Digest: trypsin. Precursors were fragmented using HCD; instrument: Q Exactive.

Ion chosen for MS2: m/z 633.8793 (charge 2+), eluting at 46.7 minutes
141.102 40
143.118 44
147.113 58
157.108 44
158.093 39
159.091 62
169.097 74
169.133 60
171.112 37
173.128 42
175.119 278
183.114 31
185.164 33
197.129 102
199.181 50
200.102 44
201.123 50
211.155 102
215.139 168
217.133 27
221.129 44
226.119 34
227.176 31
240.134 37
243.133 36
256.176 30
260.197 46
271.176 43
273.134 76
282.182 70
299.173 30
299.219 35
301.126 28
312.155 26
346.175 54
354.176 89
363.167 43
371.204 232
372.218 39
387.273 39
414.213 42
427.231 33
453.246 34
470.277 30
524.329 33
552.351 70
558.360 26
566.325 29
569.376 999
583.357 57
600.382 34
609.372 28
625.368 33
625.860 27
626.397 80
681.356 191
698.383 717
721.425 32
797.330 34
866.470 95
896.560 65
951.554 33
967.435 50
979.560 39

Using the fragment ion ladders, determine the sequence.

Precursor at m/z 633.8793 and 2+, hence neutral mass 1265.744 Da.

y-ion series, C-terminus onward, starting at 19.018 (water plus a proton):
y1 175.119: +156.101 = R
y? 569.376: +394.257 = an unassigned stretch
y? 896.560: +327.184 = an unassigned stretch
From the last y ion to the intact peptide (MH+): 370.19 = an unassigned stretch

From a start of one proton (1.007), the b ions read from the N-terminal end:
b2 256.176: +255.169 = tentatively R + V, order unknown
b3 371.204: +115.028 = D
b4 470.277: +99.073 = V
b5 583.357: +113.080 = L/I
b6 698.383: +115.026 = D
b8 866.470: +168.087 = tentatively A + P, order unknown
b9 979.560: +113.090 = L/I
Last b -> MH+ - H2O (whole peptide): 269.18 = tentatively L/I + R, order unknown

Across the two ladders, b 979.560 to the complement of y 175.119: 113.08 = L/I

Reading, N- to C-terminus: [255.169]DVLD[168.087]LLR (unresolved stretches are given as masses). Each L may be isoleucine.

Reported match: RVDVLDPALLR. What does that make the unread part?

- RV: calculated 255.170, observed 255.169
- PA: calculated 168.090, observed 168.087
Whole peptide: calculated 1265.746 Da, measured 1265.744.

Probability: 0.99
Matched peaks:
  175.119 y1
  569.376 y5
  896.560 y8
  256.176 b2
  371.204 b3
  470.277 b4
  583.357 b5
  698.383 b6
  866.470 b8
  979.560 b9
  157.108 y1-H2O
  158.093 y1-NH3
  271.176 y2-NH3
  552.351 y5-NH3
  354.176 b3-NH3
  453.246 b4-NH3
  566.325 b5-NH3
  681.356 b6-NH3
  625.368 precursor-NH3++
  141.102 int PA-CO
  169.097 int PA
  199.181 int LL-CO
  227.176 int LL
  282.182 int PAL